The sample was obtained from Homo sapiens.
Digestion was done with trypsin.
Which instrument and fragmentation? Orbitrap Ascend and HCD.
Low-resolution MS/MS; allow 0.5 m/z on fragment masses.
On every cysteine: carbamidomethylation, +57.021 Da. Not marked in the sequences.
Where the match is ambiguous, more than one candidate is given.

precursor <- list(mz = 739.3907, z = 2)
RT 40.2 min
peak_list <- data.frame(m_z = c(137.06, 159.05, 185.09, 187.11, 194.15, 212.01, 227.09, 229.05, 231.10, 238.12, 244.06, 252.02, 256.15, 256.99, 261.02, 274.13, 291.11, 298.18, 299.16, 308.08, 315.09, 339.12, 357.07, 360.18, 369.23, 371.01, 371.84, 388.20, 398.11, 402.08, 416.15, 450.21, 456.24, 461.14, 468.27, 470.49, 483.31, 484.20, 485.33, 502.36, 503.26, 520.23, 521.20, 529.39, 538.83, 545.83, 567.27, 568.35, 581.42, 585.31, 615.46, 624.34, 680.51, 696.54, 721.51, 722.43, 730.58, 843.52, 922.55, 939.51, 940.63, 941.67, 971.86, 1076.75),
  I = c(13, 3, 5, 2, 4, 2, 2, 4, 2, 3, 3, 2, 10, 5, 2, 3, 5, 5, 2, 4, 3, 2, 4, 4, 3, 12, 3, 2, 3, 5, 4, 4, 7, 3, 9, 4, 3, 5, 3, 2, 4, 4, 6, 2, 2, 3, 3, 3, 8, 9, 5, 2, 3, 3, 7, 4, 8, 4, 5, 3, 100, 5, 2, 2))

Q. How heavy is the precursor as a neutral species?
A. Multiplying (m/z − 1.00728) by 2 gives a neutral mass of 1476.767 Da.

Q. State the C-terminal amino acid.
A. Arginine, written R.

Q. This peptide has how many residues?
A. A total of 13 residues.

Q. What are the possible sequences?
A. DDNGK(+8.01)PYVLPSVR(+10.01)
Estimated confidence: almost certain, 99%

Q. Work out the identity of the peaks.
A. 940.63 [y8], 468.27 [y4], 581.42 [y5], 521.20 [b5-NH3], 922.55 [y8-H2O], 402.08 [b4], 185.09 [y1], 941.67 [y8 isotope], 843.52 [y7], 450.21 [y4-H2O], 520.23 [b5-H2O], 680.51 [y6], 624.34 [y11++], 538.83 [y9++], 231.10 [b2], 1076.75 [y9]